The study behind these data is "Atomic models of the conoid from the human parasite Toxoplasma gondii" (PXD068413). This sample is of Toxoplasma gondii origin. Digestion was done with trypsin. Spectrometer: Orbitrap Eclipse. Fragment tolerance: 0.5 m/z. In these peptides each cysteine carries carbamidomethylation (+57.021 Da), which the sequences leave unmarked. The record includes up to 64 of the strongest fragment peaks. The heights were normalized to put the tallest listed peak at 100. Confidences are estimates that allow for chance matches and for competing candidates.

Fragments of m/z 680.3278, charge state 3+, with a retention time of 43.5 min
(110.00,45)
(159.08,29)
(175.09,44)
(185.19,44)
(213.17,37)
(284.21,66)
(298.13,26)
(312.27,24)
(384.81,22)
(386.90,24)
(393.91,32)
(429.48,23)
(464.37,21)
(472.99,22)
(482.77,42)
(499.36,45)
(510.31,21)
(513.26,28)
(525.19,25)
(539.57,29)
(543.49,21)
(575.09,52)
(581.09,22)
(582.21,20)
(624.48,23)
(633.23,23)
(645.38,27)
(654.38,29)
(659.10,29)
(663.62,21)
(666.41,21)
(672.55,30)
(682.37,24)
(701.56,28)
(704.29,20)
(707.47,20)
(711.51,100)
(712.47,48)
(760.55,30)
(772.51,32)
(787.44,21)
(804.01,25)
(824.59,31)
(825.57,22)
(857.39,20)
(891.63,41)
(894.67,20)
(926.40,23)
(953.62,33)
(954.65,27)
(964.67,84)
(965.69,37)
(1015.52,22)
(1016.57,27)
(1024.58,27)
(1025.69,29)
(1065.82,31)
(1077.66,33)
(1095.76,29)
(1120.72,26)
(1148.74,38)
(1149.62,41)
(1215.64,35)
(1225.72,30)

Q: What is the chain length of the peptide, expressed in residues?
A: 19 amino acid residues.

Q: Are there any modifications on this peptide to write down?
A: No reportable modification.

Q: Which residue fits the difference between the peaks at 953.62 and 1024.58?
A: gap=70.96; residue=alanine (A); residue mass=71.04

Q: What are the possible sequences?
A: HADNSFNASAAEIGTQLHR
Confidence in the match: 0.99
Not ruled out: none close

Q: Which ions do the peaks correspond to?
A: y1 = 175.09 | y2 = 312.27 | b7++ = 393.91 | b8++ = 429.48 | b9++ = 472.99 | b10-H2O++ = 499.36 | y9++ = 513.26 | b5 = 525.19 | y10-H2O++ = 539.57 | y5 or b6-H2O = 654.38 | y6 = 711.51 | y6 isotope = 712.47 | y7 = 824.59 | b8 = 857.39 | y8 = 953.62 | b10 = 1015.52 | y9 = 1024.58 | y10 = 1095.76 | b12 = 1215.64

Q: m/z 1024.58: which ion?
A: m/z 1024.58 corresponds to y9, i.e. the last 9 residues (AEIGTQLHR), charge 1+.

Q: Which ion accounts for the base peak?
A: Assignment for m/z 711.51: y6, i.e. the last 6 residues (GTQLHR), charge 1+.

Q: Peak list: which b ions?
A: b5, b7, b8, b9, b10 and b12.

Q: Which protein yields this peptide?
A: Syntaxin 5, putative (TGME49_226600, A0A125YTW0), residues 34 to 52.